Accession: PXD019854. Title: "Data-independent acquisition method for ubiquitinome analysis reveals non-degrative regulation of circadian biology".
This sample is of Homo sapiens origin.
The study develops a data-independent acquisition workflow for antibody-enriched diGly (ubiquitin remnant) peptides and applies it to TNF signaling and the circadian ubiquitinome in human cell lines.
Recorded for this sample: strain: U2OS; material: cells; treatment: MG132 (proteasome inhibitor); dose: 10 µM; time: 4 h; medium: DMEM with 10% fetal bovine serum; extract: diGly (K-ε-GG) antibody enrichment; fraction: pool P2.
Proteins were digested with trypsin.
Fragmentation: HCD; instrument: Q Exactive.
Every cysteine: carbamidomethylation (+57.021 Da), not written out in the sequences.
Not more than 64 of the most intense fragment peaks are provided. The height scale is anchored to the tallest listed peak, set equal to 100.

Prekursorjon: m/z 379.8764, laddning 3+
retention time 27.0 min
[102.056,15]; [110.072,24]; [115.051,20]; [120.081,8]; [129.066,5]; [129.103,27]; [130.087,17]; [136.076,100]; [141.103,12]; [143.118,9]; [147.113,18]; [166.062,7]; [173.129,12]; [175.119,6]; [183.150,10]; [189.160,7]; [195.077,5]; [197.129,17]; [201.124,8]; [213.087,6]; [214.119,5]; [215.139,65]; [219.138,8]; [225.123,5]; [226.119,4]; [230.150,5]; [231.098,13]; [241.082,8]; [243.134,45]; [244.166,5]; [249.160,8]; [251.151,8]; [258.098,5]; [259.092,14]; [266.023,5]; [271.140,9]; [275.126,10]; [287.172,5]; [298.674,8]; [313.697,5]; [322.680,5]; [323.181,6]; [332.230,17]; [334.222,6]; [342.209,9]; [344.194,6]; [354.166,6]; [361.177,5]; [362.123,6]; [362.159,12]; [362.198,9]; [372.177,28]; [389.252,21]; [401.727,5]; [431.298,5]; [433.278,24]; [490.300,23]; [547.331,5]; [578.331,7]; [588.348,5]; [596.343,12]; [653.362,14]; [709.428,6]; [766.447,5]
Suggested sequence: LEELYTK(gg)K
Chance of being right: 0.99
Competing matches: none found
Calculated monoisotopic mass: 1136.6077 Da
Mass error: -0.3 ppm
Share of listed intensity explained: 53%
Bonds covered: 6 of 7
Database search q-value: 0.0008
Protein match: 26S proteasome non-ATPase regulatory subunit 13 (PSMD13, Q9UNM6)
Location: 25-32
Taxon: Homo sapiens
Precursor neutral mass: 1136.607 Da
Fragment annotation: 147.11 y(1), 389.25 y(2), 490.30 y(3), 653.36 y(4), 766.45 y(5), 243.13 b(2), 372.18 b(3), 129.10 y(1)-18, 130.09 y(1)-17, 225.12 b(2)-18, 354.17 b(3)-18, 215.14 a(2), 231.10 int. EE-28, 241.08 int. EE-18, 259.09 int. EE, 344.19 int. TK(gg), 102.06 imm(E), 136.08 imm(Y)